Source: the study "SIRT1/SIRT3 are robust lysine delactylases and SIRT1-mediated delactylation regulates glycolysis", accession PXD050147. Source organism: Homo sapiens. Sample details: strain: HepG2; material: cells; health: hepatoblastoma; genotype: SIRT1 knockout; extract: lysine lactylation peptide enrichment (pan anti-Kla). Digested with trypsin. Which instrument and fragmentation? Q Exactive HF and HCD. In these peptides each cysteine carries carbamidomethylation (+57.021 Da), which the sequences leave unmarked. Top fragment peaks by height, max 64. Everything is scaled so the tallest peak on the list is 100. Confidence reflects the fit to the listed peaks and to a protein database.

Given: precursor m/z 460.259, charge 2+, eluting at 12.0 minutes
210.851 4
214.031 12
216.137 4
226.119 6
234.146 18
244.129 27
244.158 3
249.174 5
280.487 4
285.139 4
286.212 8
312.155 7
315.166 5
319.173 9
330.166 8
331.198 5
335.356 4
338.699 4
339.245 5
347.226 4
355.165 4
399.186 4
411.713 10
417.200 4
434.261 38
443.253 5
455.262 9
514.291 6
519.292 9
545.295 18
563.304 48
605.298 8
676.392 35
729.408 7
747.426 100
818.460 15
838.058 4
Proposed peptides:
1. TAALEK[Lactyl]SK, probability 75%
2. something else, probability 25%
Observed mass: 918.503 Da
Labelled peaks:
* 234.15 = y2
* 434.26 = y3
* 563.30 = y4
* 676.39 = y5
* 338.70 = y5++
* 747.43 = y6
* 818.46 = y7
* 244.13 = b3
* 545.30 = y4-H2O
* 729.41 = y6-H2O
* 226.12 = b3-H2O
* 216.14 = a3
* 312.16 = EK[Lactyl]-H2O internal
* 330.17 = EK[Lactyl] internal
* 399.19 = EK[Lactyl]S-H2O internal
* 417.20 = EK[Lactyl]S internal
* 443.25 = LEK[Lactyl] internal
* 514.29 = ALEK[Lactyl] internal